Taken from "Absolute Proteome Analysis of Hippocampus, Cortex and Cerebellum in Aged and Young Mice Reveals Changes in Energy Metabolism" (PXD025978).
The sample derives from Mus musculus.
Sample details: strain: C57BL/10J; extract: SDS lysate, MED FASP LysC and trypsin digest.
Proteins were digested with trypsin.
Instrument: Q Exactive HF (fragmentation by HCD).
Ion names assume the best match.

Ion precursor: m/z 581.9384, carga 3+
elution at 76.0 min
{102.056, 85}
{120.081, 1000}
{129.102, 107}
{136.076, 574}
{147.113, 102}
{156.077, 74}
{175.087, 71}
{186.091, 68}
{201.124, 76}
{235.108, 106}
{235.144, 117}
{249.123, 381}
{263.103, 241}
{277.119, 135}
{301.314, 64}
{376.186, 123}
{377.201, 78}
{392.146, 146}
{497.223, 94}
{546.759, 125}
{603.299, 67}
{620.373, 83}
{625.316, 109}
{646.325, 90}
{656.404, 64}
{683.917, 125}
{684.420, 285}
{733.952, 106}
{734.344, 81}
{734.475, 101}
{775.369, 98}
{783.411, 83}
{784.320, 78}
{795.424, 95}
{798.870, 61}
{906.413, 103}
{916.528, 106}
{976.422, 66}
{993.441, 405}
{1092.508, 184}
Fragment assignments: immonium E at 102.056 | immonium F at 120.081 | y1-H2O+ at 129.102 | y1+ at 147.113 | internal-DF-CO at 235.108 | a2+ at 249.123 | internal-DF at 263.103 | b2+ at 277.119 | internal-DFL at 376.186 | b3+ at 392.146 | y8++ at 497.223 | y9++ at 546.759 | y10++ at 603.299 | y5+ at 646.325 | y12++ at 734.344 | y6+ at 775.369 | y13++ at 798.870 | y7+ at 906.413 | y8-NH3+ at 976.422 | y8+ at 993.441 | y9+ at 1092.508
Sequence: FEDFLVSMENNRDK
Confidence: 0.99
PTMs: none; Molecular formula: C75H114N20O26S; Calculated mass: 1742.7934 Da; Explained intensity: 62%; Backbone bonds with an ion: 10 of 13; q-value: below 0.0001; Protein: Spectrin beta chain, erythrocytic (Sptb, P15508); Residues: 1202-1215; Order not shown by the fragments: N10-D13